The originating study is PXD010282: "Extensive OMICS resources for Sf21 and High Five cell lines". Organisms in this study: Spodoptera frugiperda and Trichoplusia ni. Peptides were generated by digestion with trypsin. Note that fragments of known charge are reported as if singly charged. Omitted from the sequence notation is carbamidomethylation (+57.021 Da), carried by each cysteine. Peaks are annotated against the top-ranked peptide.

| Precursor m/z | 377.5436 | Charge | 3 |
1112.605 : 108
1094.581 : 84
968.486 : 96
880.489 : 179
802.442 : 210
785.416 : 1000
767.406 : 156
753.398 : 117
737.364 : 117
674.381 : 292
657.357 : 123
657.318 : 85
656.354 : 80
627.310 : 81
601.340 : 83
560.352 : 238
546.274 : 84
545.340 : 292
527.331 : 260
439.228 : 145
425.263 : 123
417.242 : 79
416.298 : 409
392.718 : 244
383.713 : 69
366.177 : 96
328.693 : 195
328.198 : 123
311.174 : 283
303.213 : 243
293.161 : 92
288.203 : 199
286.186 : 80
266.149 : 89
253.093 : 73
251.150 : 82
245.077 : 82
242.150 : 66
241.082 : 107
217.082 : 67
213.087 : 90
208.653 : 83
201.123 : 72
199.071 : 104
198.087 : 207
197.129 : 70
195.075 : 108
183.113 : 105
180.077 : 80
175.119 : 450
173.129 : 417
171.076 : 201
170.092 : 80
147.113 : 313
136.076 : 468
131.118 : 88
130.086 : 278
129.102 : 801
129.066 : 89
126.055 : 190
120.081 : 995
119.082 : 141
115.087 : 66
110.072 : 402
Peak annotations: 147.113: y1, 303.213: y2, 416.298: y3, 208.653: y3^2, 545.340: y4, 674.381: y5, 802.442: y6, 129.102: y1-H2O, 130.086: y1-NH3, 286.186: y2-NH3, 527.331: y4-H2O, 657.357: y5-NH3, 328.693: y5-H2O^2, 785.416: y6-NH3, 392.718: y6-H2O^2, 198.087: b2-H2O, 199.071: b2-NH3, 311.174: b3-H2O, 439.228: b4-H2O
Top candidate: QSLQEEIRK - 99%
Formula: C47H83N15O17
Measured neutral mass: 1129.609 Da
Stretches of unproven order: Q1-L3